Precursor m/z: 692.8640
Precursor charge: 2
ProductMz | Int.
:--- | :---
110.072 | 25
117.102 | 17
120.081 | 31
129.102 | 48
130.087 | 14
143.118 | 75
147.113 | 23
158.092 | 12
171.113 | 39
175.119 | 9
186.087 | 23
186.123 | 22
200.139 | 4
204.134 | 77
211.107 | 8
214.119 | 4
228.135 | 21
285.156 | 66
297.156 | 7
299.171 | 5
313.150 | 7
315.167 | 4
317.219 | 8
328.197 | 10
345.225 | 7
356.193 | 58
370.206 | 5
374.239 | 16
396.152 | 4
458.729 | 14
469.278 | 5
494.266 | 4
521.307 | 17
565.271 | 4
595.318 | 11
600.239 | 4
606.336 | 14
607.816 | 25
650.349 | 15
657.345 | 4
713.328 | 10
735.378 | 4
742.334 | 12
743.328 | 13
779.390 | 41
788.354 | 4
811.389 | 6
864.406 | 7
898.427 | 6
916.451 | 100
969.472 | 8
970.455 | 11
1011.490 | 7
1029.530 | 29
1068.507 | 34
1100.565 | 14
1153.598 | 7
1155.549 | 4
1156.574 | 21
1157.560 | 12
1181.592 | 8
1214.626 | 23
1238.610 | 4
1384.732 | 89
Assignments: 110.072 imm(H); 120.081 imm(F); 129.102 y1-H2O; 130.087 y1-NH3; 143.118 a2; 147.113 y1; 158.092 internal NA-CO; 171.113 b2; 186.087 internal NA; 186.123 y2-H2O; 204.134 y2; 214.119 internal VN; 228.135 internal GLG; 285.156 b3; 299.171 internal NAL; 317.219 y3; 328.197 a4; 356.193 b4; 374.239 y4; 396.152 internal HEE; 458.729 y8^2; 469.278 b5; 521.307 y5; 606.336 b6; 607.816 y11^2; 650.349 y6; 657.345 y12^2; 735.378 b7; 779.390 y7; 916.451 y8; 1011.490 b9; 1029.530 y9; 1068.507 b10; 1100.565 y10; 1153.598 a11; 1181.592 b11; 1214.626 y11; 1238.610 b12
Best hit: AVNALHEEFGLGK, probability 0.99
PTMs: none
Theoretical neutral mass: 1383.7147 Da
Explained intensity: 76%
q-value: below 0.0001
Protein match: Aspartokinase (thrA, A0A060HPC4)
Residues: 454-466

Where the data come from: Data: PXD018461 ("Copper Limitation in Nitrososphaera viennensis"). Source species: Nitrososphaera viennensis EN76. enzyme=trypsin. The data come from Q Exactive Plus. Fragment peaks have been charge-reduced to 1+ wherever their charge could be determined.